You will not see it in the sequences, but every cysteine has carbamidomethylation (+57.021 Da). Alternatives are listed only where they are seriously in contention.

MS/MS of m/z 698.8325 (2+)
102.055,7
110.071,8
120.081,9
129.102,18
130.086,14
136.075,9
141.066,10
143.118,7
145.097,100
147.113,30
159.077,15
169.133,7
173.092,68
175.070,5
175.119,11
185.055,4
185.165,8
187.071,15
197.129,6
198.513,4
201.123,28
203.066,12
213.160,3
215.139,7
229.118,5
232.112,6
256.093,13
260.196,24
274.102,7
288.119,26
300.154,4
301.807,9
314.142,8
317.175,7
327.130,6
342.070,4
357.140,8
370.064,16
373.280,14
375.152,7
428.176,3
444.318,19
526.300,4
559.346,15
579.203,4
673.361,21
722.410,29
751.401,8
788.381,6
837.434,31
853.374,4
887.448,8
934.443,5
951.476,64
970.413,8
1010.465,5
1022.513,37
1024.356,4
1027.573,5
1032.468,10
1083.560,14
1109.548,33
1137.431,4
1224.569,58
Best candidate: TADSANDYDALLK
Chance of being right: 0.99
Monoisotopic mass: 1395.6518 Da
Precursor error: -1.0 ppm
Stretches of unproven order: T1-A2
Ion assignments: 129.102 (y1-H2O) | 130.086 (y1-NH3) | 136.075 (Y immonium) | 141.066 (internal SA-H2O) | 145.097 (a2) | 147.113 (y1) | 159.077 (internal SA) | 173.092 (b2) | 175.070 (internal DS-CO) | 185.055 (internal DS-H2O) | 187.071 (internal AD) | 203.066 (internal DS) | 256.093 (internal ADS-H2O) | 260.196 (y2) | 274.102 (internal ADS) | 288.119 (b3) | 300.154 (internal DAL) | 357.140 (b4-H2O) | 373.280 (y3) | 375.152 (b4) | 428.176 (b5-H2O) | 444.318 (y4) | 559.346 (y5) | 722.410 (y6) | 837.434 (y7) | 934.443 (y8-NH3) | 951.476 (y8) | 1022.513 (y9) | 1109.548 (y10) | 1224.569 (y11)

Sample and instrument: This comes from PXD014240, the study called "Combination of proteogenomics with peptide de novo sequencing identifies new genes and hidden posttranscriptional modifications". The sample was taken from Sordaria macrospora. Recorded for this sample: strain: R19027 (wild type); genotype: wild type; genome: PRJNA391581; material: mycelium; time: 7 days; medium: BMM liquid medium; method: trypsin digestion, pH 8. Digest: trypsin.